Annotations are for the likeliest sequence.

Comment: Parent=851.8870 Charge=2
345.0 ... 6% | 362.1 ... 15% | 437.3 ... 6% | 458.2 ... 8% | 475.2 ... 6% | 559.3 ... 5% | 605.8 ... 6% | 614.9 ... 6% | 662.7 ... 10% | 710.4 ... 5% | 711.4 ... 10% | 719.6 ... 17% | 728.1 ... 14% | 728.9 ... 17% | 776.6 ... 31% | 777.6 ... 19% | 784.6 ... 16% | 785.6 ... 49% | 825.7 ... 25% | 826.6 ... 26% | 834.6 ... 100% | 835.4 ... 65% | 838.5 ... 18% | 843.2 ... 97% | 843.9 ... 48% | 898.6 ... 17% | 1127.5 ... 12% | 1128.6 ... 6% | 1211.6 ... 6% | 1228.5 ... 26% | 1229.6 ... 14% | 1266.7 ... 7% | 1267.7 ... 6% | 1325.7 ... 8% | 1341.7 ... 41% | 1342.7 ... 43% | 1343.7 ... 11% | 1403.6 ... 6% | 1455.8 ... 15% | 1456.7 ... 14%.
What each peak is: no ion series assigned
First choice: no confident match

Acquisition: This one is from Arabidopsis thaliana. Cleaved with trypsin. Mass spectrometer used: LTQ Orbitrap Velos. Fragment tolerance: 0.5 m/z.